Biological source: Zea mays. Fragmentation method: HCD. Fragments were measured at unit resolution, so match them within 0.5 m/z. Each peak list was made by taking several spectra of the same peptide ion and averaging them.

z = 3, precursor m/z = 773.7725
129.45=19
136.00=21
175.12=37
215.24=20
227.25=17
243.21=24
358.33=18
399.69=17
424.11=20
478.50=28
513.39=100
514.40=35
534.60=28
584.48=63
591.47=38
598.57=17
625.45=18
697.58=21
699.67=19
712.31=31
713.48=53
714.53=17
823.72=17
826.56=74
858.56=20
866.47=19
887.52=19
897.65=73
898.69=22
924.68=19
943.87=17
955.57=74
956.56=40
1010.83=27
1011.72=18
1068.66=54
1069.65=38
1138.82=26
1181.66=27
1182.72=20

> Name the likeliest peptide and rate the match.
RDAAALDLELLQLAELAPGALR (confidence 99%)

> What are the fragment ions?
175.12: y1, 243.21: b5++, 478.50: b9++, 513.39: y5, 514.40: y5 13C, 584.48: y6, 591.47: b11++, 598.57: b6, 697.58: y7, 712.31: b13++, 713.48: b7, 714.53: b7 13C, 826.56: y8 or b8, 897.65: y9, 898.69: y9 13C, 943.87: b18-H2O++, 955.57: b9, 956.56: b9 13C, 1010.83: y10, 1011.72: y10 13C, 1068.66: b10, 1069.65: b10 13C, 1138.82: y11, 1181.66: b11, 1182.72: b11 13C

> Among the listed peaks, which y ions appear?
y1, y5, y6, y7, y9, y10 and y11.

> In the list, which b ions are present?
b5, b6, b7, b9, b10, b11 and b13.

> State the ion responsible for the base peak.
That peak, m/z 513.39, is y5: the last 5 residues (PGALR), charge 1+.